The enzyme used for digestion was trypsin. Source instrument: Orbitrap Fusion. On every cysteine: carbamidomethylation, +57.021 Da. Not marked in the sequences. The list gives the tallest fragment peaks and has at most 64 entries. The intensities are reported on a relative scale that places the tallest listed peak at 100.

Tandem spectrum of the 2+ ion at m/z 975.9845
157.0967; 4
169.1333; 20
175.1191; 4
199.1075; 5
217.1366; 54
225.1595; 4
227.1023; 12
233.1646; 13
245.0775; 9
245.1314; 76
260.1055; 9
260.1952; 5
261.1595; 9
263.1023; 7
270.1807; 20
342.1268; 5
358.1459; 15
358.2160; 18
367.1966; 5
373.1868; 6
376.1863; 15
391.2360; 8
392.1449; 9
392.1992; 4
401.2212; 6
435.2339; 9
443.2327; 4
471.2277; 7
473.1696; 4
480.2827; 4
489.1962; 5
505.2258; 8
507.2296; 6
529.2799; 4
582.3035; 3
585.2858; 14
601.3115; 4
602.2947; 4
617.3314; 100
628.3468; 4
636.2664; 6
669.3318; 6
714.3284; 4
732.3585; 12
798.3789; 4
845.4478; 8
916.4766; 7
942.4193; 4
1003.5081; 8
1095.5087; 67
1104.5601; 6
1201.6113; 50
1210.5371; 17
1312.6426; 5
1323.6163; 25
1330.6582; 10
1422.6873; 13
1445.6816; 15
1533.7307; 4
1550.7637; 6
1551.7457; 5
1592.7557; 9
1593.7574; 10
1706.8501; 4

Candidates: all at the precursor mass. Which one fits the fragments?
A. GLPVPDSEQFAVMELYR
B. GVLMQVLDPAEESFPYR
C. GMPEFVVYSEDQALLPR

Pick B, GVLMQVLDPAEESFPYR. Matched b and y ions per candidate: 1 for A, 14 for B and 1 for C.

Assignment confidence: 0.99
Peak assignments:
* 175.1191 = y1 +R
* 435.2339 = y3 +PY
* 582.3035 = y4 +F
* 669.3318 = y5 +S
* 798.3789 = y6 +E
* 1095.5087 = y9 +PAE
* 1210.5371 = y10 +D
* 1323.6163 = y11 +L
* 1422.6873 = y12 +V
* 157.0967 = b2 +GV
* 270.1807 = b3 +L
* 401.2212 = b4 +M
* 529.2799 = b5 +Q
* 628.3468 = b6 +V
* 1533.7307 = y13-NH3
* 373.1868 = int. LMQ
Likely co-fragmented peptide: IMLFDEPTSALDPEMIK, charge 2, m/z 975.48; its peaks: b2 245.1314, y2 260.1952, b3 358.2160, y3 391.2360, y5 617.3314, y6 732.3585, y7 845.4478, y8 916.4766, y9 1003.5081, y10 1104.5601, y11 1201.6113, y12 1330.6582, y13 1445.6816, y14 1592.7557